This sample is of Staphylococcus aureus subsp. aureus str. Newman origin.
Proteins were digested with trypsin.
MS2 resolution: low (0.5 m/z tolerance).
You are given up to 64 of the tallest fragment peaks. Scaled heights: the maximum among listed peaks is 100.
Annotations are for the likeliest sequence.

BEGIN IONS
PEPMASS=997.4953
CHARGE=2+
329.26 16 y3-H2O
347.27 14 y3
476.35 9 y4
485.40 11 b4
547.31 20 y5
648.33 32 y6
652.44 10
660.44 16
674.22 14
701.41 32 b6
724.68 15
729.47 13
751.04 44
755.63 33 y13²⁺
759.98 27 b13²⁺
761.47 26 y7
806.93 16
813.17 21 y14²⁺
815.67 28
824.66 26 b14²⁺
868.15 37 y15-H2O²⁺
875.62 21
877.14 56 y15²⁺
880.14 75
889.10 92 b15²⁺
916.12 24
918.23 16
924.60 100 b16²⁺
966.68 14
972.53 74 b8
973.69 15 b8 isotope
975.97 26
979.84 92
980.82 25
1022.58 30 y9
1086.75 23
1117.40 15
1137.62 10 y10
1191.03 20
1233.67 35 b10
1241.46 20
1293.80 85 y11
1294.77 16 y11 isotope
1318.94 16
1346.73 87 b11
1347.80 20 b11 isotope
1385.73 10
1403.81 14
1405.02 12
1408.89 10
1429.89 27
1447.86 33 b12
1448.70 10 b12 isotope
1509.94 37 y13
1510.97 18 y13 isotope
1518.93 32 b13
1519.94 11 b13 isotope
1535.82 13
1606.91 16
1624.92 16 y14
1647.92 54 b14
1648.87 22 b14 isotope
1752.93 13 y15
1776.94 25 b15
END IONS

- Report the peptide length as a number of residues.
  The peptide has 17 residues.

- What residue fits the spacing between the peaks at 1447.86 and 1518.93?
  That is a gap of 71.07, so it matches alanine (A) (residue mass 71.04).

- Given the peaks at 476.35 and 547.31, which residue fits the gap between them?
  The spacing of 70.96 matches alanine (A), whose residue mass is 71.04.

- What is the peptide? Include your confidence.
  IQKDTDRDNFLTAEEAK - 0.99

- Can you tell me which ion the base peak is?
  The m/z 924.60 peak is b16²⁺, meaning the first 16 residues (IQKDTDRDNFLTAEEA), charge 2+.